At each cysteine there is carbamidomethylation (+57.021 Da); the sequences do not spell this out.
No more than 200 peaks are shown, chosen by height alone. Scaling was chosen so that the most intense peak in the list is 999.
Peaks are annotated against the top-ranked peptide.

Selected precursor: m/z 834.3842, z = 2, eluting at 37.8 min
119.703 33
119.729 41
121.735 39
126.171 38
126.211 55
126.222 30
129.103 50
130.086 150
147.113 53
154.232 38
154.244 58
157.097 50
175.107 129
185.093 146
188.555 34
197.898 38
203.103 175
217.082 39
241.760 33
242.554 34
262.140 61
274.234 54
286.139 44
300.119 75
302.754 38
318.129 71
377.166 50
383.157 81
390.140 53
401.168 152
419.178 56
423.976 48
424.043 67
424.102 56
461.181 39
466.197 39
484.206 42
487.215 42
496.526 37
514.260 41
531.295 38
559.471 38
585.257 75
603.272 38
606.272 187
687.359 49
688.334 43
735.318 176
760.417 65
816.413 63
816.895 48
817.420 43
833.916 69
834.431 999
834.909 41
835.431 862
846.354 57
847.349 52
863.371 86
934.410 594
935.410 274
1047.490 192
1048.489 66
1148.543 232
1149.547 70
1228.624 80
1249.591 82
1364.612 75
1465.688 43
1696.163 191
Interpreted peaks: y1-H2O at 129.10 | y1-NH3 at 130.09 | y1 at 147.11 | a2 at 175.11 | b2-H2O at 185.09 | b2 at 203.10 | int. TD at 217.08 | y2 at 262.14 | b3-H2O at 286.14 | int. TTD-H2O at 300.12 | int. TTD at 318.13 | y3 at 377.17 | b4-H2O at 401.17 | b4 at 419.18 | y4-H2O at 487.22 | y5 at 606.27 | y6 at 735.32 | y7-NH3 at 846.35 | y7 at 863.37 | y8 at 934.41 | y8+i at 935.41 | y9 at 1047.49 | y9+i at 1048.49 | y10 at 1148.54 | y10+i at 1149.55 | y11 at 1249.59 | y12 at 1364.61
Best match: TTTDTTIAQETQDDK (99%)
Molecular formula: C66H110N18O32; Matched intensity: 46%; Bond coverage: 12 of 14; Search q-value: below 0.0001; Protein: Muscle-specific protein 300 kDa, isoform G (Msp300, M9MRJ4); Organism: Drosophila melanogaster; Observed mass: 1666.754 Da; Residues whose order the peaks leave open: T11-Q12

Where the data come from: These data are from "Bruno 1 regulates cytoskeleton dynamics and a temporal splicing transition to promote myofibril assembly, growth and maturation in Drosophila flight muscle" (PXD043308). The sample was sourced from Drosophila melanogaster. Sample details: material: flight muscle. Digest: trypsin. The mass spectrometer used was Q Exactive HF, with HCD as the fragmentation method.